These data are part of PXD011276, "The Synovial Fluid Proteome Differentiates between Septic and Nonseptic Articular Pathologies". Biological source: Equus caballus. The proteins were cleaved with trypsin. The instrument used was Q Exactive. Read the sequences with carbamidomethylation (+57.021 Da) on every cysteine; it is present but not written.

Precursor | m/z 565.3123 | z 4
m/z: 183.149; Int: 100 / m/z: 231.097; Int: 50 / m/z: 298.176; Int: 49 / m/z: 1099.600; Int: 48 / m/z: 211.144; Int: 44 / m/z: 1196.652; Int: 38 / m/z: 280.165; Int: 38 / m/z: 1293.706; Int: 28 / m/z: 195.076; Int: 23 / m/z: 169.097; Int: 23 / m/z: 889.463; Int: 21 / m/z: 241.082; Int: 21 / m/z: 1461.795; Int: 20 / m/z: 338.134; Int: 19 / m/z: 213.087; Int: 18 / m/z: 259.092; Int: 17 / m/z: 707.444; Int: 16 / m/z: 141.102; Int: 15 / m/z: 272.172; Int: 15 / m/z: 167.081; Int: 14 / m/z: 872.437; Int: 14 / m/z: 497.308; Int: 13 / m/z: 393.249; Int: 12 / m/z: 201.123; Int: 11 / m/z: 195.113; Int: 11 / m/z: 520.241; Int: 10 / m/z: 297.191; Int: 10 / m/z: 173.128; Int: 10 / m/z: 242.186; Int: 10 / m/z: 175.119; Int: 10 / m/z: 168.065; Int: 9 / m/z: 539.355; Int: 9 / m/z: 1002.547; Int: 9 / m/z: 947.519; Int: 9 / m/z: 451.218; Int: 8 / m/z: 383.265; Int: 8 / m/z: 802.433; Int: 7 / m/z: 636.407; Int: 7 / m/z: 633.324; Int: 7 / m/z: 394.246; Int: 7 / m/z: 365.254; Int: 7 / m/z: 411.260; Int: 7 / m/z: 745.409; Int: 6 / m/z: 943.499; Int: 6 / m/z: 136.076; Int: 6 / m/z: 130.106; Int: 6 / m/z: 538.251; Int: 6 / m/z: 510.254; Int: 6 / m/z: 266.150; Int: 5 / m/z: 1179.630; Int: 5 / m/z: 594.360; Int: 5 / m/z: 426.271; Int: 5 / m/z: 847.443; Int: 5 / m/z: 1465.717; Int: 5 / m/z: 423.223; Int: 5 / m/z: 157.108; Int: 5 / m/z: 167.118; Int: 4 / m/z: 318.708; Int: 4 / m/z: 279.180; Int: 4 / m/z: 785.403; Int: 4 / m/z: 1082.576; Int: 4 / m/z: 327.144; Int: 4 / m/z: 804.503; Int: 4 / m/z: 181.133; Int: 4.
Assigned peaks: [(175.12, "y1"), (272.17, "y2"), (745.41, "y6"), (802.43, "y7"), (889.46, "y8"), (1002.55, "y9"), (1099.60, "y10"), (1196.65, "y11"), (1293.71, "y12"), (1461.80, "y14"), (259.09, "b2"), (157.11, "y1-H2O"), (785.40, "y7-NH3"), (872.44, "y8-NH3"), (1082.58, "y10-NH3"), (1179.63, "y11-NH3"), (241.08, "b2-H2O"), (338.13, "b3-H2O"), (451.22, "b4-H2O"), (538.25, "b5-H2O"), (947.52, "b9-H2O"), (231.10, "a2"), (266.15, "internal-PAP"), (280.17, "internal-PLS-H2O"), (297.19, "internal-KPA"), (298.18, "internal-PLS"), (394.25, "internal-KPAP"), (411.26, "internal-PLSL"), (426.27, "internal-SLKP"), (539.36, "internal-PLSLK"), (636.41, "internal-PLSLKP"), (136.08, "imm. Y")]
Candidates:
1. EEPLSLKPAPPPISGPGYRPR: 99%
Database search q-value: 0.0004 | Taxon: Equus caballus | Residues whose order the peaks leave open: P3-K7, P8-A9, P16-R19